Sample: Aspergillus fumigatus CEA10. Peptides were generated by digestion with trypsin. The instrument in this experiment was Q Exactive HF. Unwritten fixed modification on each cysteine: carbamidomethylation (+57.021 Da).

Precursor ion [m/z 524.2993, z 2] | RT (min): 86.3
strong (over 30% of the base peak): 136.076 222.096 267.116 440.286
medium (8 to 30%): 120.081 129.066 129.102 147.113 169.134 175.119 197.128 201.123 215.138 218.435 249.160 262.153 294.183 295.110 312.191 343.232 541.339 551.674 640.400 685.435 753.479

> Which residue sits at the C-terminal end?
K = lysine.

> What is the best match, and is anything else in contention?
MYLVTPPVK, 0.99

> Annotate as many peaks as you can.
440.286 y4+, 267.116 a2+, 136.076 immonium Y, 541.339 y5+, 295.110 b2+, 201.123 VT internal, 343.232 y3+, 753.479 y7+, 147.113 y1+, 129.102 y1-H2O+, 294.183 PPV internal, 169.134 PV-CO internal, 640.400 y6+, 312.191 y6-NH3++, 197.128 PV internal

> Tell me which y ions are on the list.
y1, y3, y4, y5, y6 and y7.